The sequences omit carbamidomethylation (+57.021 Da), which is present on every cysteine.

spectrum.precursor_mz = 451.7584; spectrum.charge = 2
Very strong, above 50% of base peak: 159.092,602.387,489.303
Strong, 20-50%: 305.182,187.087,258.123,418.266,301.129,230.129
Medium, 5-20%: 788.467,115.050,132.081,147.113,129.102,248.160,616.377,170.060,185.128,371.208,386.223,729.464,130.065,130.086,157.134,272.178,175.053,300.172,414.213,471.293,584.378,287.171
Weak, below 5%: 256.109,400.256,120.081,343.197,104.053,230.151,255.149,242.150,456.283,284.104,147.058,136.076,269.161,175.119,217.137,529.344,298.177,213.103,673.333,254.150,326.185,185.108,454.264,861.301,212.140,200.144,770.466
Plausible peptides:
  [Carbamyl]-AWLALGTK (very likely, 85%)
  something else (long shot, 15%)
Theoretical neutral mass: 901.5022 Da
Matched intensity: 70%
Precursor neutral mass: 901.502 Da
Identified fragments:
| m/z | ion |
|---|---|
| 115.050 | b(1) |
| 129.102 | y(1)-H2O |
| 130.086 | y(1)-NH3 |
| 147.113 | y(1) |
| 157.134 | int(LA-CO) |
| 159.092 | Imm-W |
| 185.128 | int(LA) |
| 230.151 | y(2)-H2O |
| 242.150 | int(ALG) |
| 248.160 | y(2) |
| 287.171 | y(3)-H2O |
| 300.172 | int(WL) |
| 301.129 | b(2) |
| 305.182 | y(3) |
| 343.197 | int(ALGT) |
| 371.208 | int(WLA) |
| 400.256 | y(4)-H2O |
| 414.213 | b(3) |
| 418.266 | y(4) |
| 471.293 | y(5)-H2O |
| 489.303 | y(5) |
| 584.378 | y(6)-H2O |
| 602.387 | y(6) |
| 788.467 | y(7) |

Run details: Digestion enzyme: trypsin. Spectra from Q Exactive.